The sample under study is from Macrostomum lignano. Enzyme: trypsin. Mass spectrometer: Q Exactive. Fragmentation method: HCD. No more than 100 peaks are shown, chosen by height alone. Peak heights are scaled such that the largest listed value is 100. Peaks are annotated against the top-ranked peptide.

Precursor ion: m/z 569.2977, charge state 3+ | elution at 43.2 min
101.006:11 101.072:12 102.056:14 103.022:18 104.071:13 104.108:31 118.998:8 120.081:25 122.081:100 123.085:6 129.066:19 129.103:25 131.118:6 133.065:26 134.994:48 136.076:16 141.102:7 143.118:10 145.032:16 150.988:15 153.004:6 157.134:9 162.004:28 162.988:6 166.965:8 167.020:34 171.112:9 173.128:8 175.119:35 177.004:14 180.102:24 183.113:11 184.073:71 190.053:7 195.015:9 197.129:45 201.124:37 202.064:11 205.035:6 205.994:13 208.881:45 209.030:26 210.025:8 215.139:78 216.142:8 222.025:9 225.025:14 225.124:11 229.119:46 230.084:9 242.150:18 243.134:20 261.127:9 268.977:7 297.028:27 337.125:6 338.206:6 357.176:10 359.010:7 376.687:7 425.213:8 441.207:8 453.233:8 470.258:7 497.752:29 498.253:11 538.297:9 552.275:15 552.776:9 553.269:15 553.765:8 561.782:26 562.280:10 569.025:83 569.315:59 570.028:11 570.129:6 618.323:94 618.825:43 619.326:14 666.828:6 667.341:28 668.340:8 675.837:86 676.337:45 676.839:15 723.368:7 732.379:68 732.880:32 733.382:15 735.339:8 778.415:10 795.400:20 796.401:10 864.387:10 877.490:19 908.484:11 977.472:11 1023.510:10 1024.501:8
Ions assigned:
101.072 immonium Q
102.056 a1
136.076 immonium Y
175.119 y1
215.139 a2
216.142 a2 13C
225.124 b2-18
243.134 b2
338.206 b3-18
357.176 internal-DLQ
376.687 y5^2+
441.207 y6^2+
453.233 b4-18
470.258 internal-LDLQ
497.752 y7^2+
498.253 y7^2+ 13C
553.269 y8-17^2+
553.765 y8-17^2+ 13C
561.782 y8^2+
562.280 y8^2+ 13C
618.323 y9^2+
618.825 y9^2+ 13C
619.326 y9^2+ 13C2
666.828 y10-18^2+
675.837 y10^2+
676.337 y10^2+ 13C
676.839 y10^2+ 13C2
723.368 y11-18^2+
732.379 y11^2+
732.880 y11^2+ 13C
733.382 y11^2+ 13C2
735.339 y5-17
864.387 y6-17
977.472 y7-17
Assignment: EILDLQLEEEYRR
Certainty: very high, 99%
Alternative assignments: none found
Modified residues: none
Formula: C74H120N20O26
Theoretical neutral mass: 1704.8683 Da
Precursor error: +1.8 ppm
Share of listed intensity explained: 38%
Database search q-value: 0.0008
Precursor neutral mass: 1704.871 Da
Residues the ladder does not order: E1-I2, E9-R12